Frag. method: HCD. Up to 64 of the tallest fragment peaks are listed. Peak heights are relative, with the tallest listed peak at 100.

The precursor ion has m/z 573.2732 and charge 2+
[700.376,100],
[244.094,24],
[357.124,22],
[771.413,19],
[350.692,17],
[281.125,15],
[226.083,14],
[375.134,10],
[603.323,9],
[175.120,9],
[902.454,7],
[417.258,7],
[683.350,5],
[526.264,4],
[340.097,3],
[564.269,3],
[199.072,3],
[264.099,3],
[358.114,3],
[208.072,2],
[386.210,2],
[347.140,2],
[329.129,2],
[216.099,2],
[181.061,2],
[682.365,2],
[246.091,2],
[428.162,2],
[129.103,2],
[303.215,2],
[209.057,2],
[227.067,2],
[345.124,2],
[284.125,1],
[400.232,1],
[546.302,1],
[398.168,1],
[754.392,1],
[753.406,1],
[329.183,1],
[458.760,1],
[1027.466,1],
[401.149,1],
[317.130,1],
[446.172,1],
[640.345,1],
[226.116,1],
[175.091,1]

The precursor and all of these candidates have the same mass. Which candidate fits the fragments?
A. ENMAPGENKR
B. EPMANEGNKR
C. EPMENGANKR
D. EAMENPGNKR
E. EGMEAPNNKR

(A)

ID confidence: 0.99
Ion assignments:
175.12 y(1)
216.10 a(2)
226.08 b(2)-H2O
227.07 b(2)-NH3
244.09 b(2)
246.09 internal NM
284.13 internal PGE
303.22 y(2)
317.13 internal NMA
347.14 a(3)
350.69 y(6)++
357.12 b(3)-H2O
375.13 b(3)
386.21 y(7)++
398.17 internal PGEN
400.23 y(3)-NH3
417.26 y(3)
428.16 b(4)-H2O
446.17 b(4)
526.26 internal PGENK
546.30 y(4)
564.27 precursor-H2O++
603.32 y(5)
682.37 y(6)-H2O
683.35 y(6)-NH3
700.38 y(6)
753.41 y(7)-H2O
754.39 y(7)-NH3
771.41 y(7)
902.45 y(8)